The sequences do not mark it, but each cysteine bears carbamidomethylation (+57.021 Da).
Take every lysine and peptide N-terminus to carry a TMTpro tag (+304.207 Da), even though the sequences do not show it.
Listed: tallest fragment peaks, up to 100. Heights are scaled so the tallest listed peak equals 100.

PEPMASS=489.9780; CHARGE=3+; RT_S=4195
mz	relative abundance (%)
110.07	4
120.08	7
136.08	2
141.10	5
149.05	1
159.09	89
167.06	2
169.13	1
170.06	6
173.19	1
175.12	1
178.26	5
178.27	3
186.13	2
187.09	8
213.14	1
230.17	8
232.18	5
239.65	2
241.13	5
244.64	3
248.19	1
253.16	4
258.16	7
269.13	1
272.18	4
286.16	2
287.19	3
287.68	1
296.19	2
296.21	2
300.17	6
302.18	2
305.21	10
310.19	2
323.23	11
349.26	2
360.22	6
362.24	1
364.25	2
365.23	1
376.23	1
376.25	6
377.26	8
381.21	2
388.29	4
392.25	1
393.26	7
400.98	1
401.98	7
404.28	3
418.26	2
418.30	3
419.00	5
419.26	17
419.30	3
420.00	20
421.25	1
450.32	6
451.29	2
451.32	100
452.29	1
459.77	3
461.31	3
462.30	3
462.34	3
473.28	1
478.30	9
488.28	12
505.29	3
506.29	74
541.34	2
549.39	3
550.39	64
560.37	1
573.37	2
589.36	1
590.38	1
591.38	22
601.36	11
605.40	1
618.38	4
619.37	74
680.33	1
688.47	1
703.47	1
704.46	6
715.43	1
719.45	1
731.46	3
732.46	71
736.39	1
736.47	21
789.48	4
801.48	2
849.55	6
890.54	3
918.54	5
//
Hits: {"NSLLWVK": "50%", "NSILWVK": "50%"}
The I/L forms fit the peaks equally well.
Precursor neutral mass: 1466.912 Da
Fragment matches for the first candidate:
* 451.32 = y(1)
* 159.09 = imm. W
* 619.37 = b(3)
* 506.29 = b(2)
* 732.46 = b(4)
* 550.39 = y(2)
* 591.38 = a(3)
* 736.47 = y(3)
* 419.26 = b(1)
* 488.28 = b(2)-H2O
* 601.36 = b(3)-H2O
* 305.21 = intact tag
* 478.30 = a(2)
* 258.16 = internal WV-CO
* 360.22 = y(3)-NH3²⁺
* 704.46 = a(4)
* 300.17 = internal LW
* 849.55 = y(4)
* 918.54 = b(5)
* 272.18 = internal LW-CO
* 890.54 = a(5)
* 286.16 = internal WV
* 715.43 = b(4)-NH3
* 719.45 = y(3)-NH3

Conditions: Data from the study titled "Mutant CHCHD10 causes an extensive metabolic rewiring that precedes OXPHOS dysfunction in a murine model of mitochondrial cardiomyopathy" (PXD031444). The sample under study is from Mus musculus. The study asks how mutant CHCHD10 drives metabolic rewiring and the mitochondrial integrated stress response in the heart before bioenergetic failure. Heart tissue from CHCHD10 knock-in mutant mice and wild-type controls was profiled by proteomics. Protein digestion was performed with trypsin. The peptide ions were fragmented by HCD; the mass spectrometer was Orbitrap Fusion Lumos.